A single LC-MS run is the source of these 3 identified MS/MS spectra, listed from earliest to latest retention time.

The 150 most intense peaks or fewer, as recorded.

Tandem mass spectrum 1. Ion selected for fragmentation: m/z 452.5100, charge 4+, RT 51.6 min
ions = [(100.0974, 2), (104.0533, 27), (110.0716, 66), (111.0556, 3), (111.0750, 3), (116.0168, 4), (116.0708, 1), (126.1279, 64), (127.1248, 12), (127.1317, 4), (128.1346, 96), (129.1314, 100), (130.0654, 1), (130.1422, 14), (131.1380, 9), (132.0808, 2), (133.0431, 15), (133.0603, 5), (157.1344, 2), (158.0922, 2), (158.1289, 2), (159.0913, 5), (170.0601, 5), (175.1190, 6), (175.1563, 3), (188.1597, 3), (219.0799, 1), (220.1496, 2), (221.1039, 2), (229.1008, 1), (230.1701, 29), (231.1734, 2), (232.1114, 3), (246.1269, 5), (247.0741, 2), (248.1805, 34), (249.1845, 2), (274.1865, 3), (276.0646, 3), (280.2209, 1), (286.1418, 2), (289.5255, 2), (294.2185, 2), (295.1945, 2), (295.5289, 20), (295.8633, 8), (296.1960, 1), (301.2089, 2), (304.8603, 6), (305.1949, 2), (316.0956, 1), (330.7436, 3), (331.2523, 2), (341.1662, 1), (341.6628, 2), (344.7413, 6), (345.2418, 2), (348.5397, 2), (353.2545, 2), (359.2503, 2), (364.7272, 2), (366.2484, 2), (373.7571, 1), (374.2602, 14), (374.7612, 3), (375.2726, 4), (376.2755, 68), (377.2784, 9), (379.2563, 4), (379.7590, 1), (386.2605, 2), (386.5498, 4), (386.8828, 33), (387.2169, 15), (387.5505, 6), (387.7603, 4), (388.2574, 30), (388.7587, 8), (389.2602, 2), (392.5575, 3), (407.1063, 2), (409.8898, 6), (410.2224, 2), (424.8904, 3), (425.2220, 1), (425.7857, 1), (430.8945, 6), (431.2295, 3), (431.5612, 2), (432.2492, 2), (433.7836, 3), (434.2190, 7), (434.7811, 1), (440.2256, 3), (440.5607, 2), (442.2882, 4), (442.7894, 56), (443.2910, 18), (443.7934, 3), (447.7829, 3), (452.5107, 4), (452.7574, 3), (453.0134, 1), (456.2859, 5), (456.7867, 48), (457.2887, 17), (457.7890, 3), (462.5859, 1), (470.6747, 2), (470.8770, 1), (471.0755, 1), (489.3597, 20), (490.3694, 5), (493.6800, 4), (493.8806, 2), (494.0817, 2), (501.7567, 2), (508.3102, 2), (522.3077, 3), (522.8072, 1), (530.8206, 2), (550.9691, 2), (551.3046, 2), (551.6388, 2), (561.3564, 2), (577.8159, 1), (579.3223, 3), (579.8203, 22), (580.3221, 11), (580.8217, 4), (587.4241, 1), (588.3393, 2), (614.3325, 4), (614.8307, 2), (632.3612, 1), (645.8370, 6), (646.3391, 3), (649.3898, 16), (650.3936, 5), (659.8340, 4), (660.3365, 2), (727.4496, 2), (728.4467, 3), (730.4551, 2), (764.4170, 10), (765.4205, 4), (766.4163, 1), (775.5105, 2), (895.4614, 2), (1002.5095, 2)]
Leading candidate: [TMT6plex]-K[TMT6plex]TSHMDC[Carbamidomethyl]IK[TMT6plex]
Confidence in the match: confident
Calculated monoisotopic mass: 1806.0100 Da; Bonds covered: 8 of 8; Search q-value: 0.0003; Observed mass: 1806.011 Da; Residues the ladder does not order: none
Explained peaks: Imm-M (104.0533), Imm-H (110.0716), Imm-H iso1 (111.0750), tag reporter (126.1279), tag reporter (127.1248), tag reporter (127.1317), tag reporter (128.1346), tag reporter (129.1314), tag reporter (130.1422), tag reporter (131.1380), Imm-C(cam) (133.0431), internal MD-CO (219.0799), whole tag (230.1701), whole tag iso1 (231.1734), internal MD (247.0741), internal DC[Carbamidomethyl] (276.0646), b(1)^2+ (294.2185), b(4)^3+ (304.8603), b(4)^3+ iso1 (305.1949), b(2)^2+ (344.7413), b(2)^2+ iso1 (345.2418), b(5)^3+ (348.5397), y(1)-NH3 (359.2503), y(1) (376.2755), y(1) iso1 (377.2784), b(3)-H2O^2+ (379.2563), b(3)-H2O^2+ iso1 (379.7590), b(6)^3+ (386.8828), b(6)^3+ iso1 (387.2169), b(6)^3+ iso2 (387.5505), b(3)^2+ (388.2574), b(3)^2+ iso1 (388.7587), b(3)^2+ iso2 (389.2602), internal MDC[Carbamidomethyl] (407.1063), b(7)^3+ (440.2256), b(7)^3+ iso1 (440.5607), b(4)-H2O^2+ (447.7829), precursor^4+ (452.5107), precursor^4+ iso1 (452.7574), b(4)^2+ (456.7867), b(4)^2+ iso1 (457.2887), b(4)^2+ iso2 (457.7890), y(2) (489.3597), b(5)^2+ (522.3077), b(5)^2+ iso1 (522.8072), b(6)^2+ (579.8203), b(6)^2+ iso1 (580.3221), b(6)^2+ iso2 (580.8217), b(1) (587.4241), y(3)-NH3 (632.3612), y(3) (649.3898), y(3) iso1 (650.3936), b(7)^2+ (659.8340), b(7)^2+ iso1 (660.3365), y(4) (764.4170), y(4) iso1 (765.4205), b(3) (775.5105), y(5) (895.4614)

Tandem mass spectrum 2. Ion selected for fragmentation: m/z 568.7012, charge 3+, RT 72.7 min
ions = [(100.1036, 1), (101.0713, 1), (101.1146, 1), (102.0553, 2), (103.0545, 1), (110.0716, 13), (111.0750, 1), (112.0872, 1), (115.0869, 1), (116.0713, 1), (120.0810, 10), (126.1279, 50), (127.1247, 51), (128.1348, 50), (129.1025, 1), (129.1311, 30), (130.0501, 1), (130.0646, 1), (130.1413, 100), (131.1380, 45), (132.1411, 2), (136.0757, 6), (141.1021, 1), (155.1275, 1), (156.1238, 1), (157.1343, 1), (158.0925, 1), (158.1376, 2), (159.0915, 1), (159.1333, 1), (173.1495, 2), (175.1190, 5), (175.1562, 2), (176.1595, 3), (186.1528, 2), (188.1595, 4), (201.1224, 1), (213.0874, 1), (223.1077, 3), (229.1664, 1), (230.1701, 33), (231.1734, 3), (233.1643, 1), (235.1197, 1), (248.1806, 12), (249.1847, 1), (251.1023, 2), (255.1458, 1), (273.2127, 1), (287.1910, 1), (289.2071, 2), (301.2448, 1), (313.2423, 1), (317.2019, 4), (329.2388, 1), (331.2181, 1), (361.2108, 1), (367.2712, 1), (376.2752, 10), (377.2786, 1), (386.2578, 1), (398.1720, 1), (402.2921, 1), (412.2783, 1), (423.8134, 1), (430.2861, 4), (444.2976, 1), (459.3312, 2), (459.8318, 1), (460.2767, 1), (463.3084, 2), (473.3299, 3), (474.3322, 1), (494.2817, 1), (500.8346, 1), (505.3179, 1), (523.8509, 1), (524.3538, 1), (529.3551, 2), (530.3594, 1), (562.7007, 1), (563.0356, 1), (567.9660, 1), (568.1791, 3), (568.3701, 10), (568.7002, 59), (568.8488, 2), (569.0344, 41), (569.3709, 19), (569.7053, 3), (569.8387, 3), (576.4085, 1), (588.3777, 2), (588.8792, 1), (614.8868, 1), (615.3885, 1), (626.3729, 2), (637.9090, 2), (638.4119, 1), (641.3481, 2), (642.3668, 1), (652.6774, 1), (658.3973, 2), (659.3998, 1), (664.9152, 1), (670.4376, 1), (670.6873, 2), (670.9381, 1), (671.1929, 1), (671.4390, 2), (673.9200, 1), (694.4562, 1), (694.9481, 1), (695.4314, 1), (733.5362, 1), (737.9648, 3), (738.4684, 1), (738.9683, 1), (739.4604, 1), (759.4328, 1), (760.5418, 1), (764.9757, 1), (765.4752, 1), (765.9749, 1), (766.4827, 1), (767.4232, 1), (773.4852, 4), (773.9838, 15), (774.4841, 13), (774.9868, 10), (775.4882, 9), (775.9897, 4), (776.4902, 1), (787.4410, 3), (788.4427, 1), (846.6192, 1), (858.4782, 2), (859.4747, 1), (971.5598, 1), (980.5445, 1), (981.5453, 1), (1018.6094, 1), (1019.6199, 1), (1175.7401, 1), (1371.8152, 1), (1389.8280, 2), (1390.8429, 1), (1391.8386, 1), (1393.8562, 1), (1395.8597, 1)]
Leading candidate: [TMT6plex]-SLVEEALK[TMT6plex]K[TMT6plex]
Confidence in the match: confident
Calculated monoisotopic mass: 1703.0802 Da; Bonds covered: 8 of 8; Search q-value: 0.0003; Observed mass: 1703.082 Da; Residues the ladder does not order: none
Explained peaks: Imm-E (102.0553), tag reporter (126.1279), tag reporter (127.1247), tag reporter (128.1348), tag reporter (129.1311), tag reporter (130.1413), tag reporter (131.1380), tag reporter iso1 (132.1411), whole tag (230.1701), whole tag iso1 (231.1734), a(1) (289.2071), b(1) (317.2019), y(2)^2+ (367.2712), y(1) (376.2752), y(1) iso1 (377.2786), a(2) (402.2921), b(2)-H2O (412.2783), y(3)^2+ (423.8134), b(2) (430.2861), y(4)^2+ (459.3312), y(4)^2+ iso1 (459.8318), y(5)^2+ (523.8509), y(5)^2+ iso1 (524.3538), b(3) (529.3551), b(3) iso1 (530.3594), precursor-H2O^3+ (562.7007), precursor-H2O^3+ iso1 (563.0356), precursor^3+ (568.7002), precursor^3+ iso1 (569.0344), precursor^3+ iso2 (569.3709), precursor^3+ iso3 (569.7053), y(6)^2+ (588.3777), y(6)^2+ iso1 (588.8792), y(7)^2+ (637.9090), y(7)^2+ iso1 (638.4119), b(4) (658.3973), b(4) iso1 (659.3998), b(8)^2+ (664.9152), y(8)^2+ (694.4562), y(2) (733.5362), b(5) (787.4410), b(5) iso1 (788.4427), y(3) (846.6192), b(6) (858.4782), b(6) iso1 (859.4747), b(7) (971.5598), y(6) (1175.7401)

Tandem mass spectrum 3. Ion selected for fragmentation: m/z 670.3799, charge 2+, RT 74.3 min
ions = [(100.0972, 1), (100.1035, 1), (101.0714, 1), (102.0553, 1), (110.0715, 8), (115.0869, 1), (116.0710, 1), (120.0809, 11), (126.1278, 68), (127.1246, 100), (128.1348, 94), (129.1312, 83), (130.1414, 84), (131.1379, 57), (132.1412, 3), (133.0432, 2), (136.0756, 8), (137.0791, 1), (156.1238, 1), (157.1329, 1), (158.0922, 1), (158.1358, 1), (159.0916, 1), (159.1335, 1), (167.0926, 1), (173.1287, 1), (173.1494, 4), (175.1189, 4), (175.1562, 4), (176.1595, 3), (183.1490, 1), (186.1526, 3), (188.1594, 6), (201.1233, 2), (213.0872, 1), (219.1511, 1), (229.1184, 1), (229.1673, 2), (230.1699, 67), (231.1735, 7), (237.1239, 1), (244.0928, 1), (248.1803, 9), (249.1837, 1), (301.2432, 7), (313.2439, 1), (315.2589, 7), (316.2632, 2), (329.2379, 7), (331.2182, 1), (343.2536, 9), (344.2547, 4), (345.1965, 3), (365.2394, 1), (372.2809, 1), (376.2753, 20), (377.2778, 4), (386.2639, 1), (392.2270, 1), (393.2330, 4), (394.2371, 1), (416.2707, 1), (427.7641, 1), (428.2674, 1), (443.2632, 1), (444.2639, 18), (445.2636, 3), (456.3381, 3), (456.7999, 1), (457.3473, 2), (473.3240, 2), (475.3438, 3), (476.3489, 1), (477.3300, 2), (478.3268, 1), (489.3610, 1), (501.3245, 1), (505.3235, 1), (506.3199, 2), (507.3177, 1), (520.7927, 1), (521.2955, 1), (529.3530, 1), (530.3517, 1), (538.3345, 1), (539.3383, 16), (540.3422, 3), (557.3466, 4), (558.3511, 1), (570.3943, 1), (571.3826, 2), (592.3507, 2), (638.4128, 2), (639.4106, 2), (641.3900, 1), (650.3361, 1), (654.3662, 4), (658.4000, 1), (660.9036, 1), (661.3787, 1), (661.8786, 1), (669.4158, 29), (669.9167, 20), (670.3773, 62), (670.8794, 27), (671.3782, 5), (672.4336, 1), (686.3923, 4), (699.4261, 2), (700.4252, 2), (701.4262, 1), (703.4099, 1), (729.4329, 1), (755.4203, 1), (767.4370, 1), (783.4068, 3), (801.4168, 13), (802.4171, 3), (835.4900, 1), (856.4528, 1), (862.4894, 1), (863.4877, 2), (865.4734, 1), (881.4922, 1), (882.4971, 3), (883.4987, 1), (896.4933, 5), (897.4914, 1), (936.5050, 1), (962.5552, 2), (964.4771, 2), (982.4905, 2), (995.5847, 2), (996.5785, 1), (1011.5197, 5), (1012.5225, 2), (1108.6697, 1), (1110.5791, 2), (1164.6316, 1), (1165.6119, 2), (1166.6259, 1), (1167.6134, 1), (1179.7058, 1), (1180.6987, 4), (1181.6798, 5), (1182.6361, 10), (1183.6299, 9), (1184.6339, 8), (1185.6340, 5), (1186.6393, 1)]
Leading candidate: [TMT6plex]-VDLEDYK[TMT6plex]
Confidence in the match: confident
Calculated monoisotopic mass: 1338.7437 Da; Bonds covered: 6 of 6; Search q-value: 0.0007; Observed mass: 1338.745 Da; Residues the ladder does not order: none
Explained peaks: Imm-E (102.0553), tag reporter (126.1278), tag reporter (127.1246), tag reporter (128.1348), tag reporter (129.1312), tag reporter (130.1414), tag reporter (131.1379), tag reporter iso1 (132.1412), Imm-Y (136.0756), Imm-Y iso1 (137.0791), whole tag (230.1699), whole tag iso1 (231.1735), a(1) (301.2432), b(1) (329.2379), y(1) (376.2753), y(1) iso1 (377.2778), a(2) (416.2707), b(2) (444.2639), b(2) iso1 (445.2636), a(3) (529.3530), a(3) iso1 (530.3517), y(2) (539.3383), y(2) iso1 (540.3422), b(3) (557.3466), b(3) iso1 (558.3511), y(3) (654.3662), a(4) (658.4000), precursor-H2O^2+ (661.3787), precursor-H2O^2+ iso1 (661.8786), precursor^2+ (670.3773), precursor^2+ iso1 (670.8794), precursor^2+ iso2 (671.3782), b(4) (686.3923), y(4) (783.4068), b(5) (801.4168), b(5) iso1 (802.4171), y(5) (896.4933), y(5) iso1 (897.4914), b(6) (964.4771), y(6) (1011.5197), y(6) iso1 (1012.5225)

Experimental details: organism=Bos taurus. The sample: material: serum. The peptides result from digestion with trypsin. Instrument for these spectra: Q Exactive.